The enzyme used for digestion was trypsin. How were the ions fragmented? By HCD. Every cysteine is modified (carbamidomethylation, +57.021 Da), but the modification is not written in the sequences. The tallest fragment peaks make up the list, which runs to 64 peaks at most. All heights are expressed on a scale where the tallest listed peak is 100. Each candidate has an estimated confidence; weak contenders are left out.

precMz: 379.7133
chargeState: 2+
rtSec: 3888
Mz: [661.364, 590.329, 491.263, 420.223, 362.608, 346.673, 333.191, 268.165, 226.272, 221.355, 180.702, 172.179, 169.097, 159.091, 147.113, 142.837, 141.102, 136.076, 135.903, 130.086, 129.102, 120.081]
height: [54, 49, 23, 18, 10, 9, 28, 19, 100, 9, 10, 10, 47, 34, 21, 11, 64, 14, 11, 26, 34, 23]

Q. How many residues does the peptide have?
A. Residues: 7.

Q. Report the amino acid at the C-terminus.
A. Residue: lysine (K).

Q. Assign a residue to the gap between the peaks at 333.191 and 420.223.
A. They sit 87.032 apart, and that matches serine (S) (residue mass 87.032).

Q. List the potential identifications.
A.
* PAVASWK	99%

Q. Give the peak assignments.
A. 147.113: y1+; 333.191: y2+; 420.223: y3+; 491.263: y4+; 590.329: y5+; 661.364: y6+; 169.097: b2+; 268.165: b3+; 129.102: y1-H2O+; 130.086: y1-NH3+; 141.102: a2+; 159.091: immonium W

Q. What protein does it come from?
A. Phosphoserine aminotransferase (CHLRE_07g331550v5, A8IH03, Chlamydomonas reinhardtii), residues 173 to 179.

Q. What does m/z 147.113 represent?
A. m/z 147.113, ion y1+, the last residue (K), charge 1+.

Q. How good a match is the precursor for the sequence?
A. Using the theoretical m/z of 379.7134, one obtains an error of -0.3 ppm.